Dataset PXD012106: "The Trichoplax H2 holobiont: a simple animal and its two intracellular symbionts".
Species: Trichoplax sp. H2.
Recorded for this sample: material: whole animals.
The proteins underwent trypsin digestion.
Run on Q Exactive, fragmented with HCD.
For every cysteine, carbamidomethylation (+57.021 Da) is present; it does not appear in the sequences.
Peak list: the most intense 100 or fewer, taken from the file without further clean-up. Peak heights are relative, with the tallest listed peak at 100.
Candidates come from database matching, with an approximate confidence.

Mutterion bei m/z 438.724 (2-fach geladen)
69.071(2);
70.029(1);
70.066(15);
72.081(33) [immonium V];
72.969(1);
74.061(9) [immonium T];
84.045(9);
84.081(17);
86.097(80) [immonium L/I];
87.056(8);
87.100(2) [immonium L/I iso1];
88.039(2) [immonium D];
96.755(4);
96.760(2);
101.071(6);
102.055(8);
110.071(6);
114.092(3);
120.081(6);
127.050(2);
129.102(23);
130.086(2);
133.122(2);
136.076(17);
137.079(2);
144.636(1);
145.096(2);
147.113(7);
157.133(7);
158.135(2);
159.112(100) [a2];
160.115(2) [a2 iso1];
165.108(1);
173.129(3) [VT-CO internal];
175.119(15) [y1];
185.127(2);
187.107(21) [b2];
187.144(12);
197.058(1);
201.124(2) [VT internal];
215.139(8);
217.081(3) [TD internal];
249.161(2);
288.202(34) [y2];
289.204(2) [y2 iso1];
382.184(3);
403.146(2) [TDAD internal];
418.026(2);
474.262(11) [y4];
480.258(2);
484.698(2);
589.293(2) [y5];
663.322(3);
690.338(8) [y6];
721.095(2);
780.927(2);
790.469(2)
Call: SVTDADIR (99%)
Modifications: none
Formula: C35H61N11O15
Explained intensity: 63%
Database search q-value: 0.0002
Source protein: vesicle-fusing ATPase (TRIADDRAFT_58897, B3S3Z3)
Precursor neutral mass: 875.433 Da